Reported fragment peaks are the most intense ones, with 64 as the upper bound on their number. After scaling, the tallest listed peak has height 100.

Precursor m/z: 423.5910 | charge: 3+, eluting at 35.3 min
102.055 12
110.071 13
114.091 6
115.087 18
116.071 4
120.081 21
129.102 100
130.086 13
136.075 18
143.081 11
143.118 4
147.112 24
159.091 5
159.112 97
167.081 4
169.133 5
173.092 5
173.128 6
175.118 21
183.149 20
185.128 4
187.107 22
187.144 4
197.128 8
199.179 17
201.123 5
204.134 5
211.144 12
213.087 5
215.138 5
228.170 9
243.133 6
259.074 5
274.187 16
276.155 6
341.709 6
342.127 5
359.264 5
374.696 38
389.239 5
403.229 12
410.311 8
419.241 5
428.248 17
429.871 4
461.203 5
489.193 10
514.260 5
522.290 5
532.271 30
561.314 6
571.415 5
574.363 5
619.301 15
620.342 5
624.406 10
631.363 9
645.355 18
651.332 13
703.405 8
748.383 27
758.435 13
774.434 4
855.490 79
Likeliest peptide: SVVKPLLEEVR
Confidence: 99%
Lower-ranked matches: none in contention
Theoretical neutral mass: 1267.7500 Da; Error: +0.9 ppm; Share of listed intensity explained: 39%; Bond coverage: 8 of 10; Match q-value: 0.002; Observed mass: 1267.751 Da; Peptide ends: one end was not made by the enzyme
Annotation: y1 (175.118) | y2 (274.187) | y3 (403.229) | y4 (532.271) | y5 (645.355) | y6 (758.435) | y7 (855.490) | y7(2+) (428.248) | b2 (187.107) | b6 (624.406) | y4-18 (514.260) | y7-18(2+) (419.241) | a2 (159.112) | immonium E (102.055)

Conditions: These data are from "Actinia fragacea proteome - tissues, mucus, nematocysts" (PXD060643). Sample source (organism): Actinia fragacea. Proteolytic enzyme: trypsin. Measurements were performed with Q Exactive HF as the instrument.